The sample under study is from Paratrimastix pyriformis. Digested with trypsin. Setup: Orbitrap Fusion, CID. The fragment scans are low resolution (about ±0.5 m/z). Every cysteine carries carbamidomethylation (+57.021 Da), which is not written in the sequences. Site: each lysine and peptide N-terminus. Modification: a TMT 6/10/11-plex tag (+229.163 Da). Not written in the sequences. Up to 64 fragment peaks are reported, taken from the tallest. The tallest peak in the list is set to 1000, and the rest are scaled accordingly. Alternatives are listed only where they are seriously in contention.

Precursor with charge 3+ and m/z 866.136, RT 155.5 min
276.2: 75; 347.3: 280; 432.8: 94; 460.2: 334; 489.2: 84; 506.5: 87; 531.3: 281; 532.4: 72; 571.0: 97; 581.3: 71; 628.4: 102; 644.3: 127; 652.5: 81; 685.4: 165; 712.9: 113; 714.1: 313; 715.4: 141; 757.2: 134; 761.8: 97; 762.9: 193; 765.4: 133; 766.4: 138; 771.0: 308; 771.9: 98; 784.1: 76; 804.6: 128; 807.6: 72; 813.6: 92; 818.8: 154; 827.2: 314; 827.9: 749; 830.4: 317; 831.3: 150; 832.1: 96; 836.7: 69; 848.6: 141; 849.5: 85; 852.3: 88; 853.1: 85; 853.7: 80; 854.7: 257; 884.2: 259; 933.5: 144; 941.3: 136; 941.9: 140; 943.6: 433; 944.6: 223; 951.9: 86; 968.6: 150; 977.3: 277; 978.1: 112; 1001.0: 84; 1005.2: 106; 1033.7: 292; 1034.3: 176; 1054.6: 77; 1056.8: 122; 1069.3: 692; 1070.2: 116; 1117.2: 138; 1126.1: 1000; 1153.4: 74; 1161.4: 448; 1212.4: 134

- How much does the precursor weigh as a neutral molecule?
  2595.386 Da [(m/z − 1.00728) × 3].

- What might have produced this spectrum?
  1. HVDALVFEDNGNLLDALALATR - 0.99

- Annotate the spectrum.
  276.2 y2
347.3 y3
432.8 b6^2
460.2 y4
506.5 b7^2
531.3 y5
532.4 y5 13C
571.0 b8^2
581.3 b3
628.4 b9^2
644.3 y6
685.4 b10^2
714.1 b11^2
715.4 y7
765.4 b5
771.0 b12^2
827.9 b13^2
830.4 y8
831.3 y8 13C
884.2 b14^2
941.9 b15^2
943.6 y9
944.6 y9 13C
977.3 b16^2
1033.7 b17^2
1069.3 b18^2
1161.4 b20^2